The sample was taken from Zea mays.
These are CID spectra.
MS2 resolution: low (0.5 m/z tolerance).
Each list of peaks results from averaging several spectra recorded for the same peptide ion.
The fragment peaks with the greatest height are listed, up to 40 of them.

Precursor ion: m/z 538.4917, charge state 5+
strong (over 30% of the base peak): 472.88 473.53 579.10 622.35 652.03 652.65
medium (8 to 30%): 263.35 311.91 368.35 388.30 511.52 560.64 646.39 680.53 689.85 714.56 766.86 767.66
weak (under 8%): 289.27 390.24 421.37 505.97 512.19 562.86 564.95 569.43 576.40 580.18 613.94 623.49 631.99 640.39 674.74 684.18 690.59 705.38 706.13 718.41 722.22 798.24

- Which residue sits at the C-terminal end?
  R (arginine).

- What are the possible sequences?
  (tmt)-K(tmt)LEDIVPSSHNC(cam)DIPHVNR (0.99)

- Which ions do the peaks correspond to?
  289.27 is y2; 388.30 is y3; 263.35 is y4++; 622.35 is y5; 311.91 is y5++; 368.35 is y6++; 562.86 is y9++; 674.74 is y11++; 766.86 is y13++; 472.88 is b4++; 579.10 is b6++; 714.56 is b9++; 560.64 is b11+++; 652.03 is b13+++; 689.85 is b14+++; 623.49 is y5 iso1

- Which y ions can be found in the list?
  y2, y3, y4, y5, y6, y9, y11 and y13.

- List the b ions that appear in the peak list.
  b4, b6, b9, b11, b13 and b14.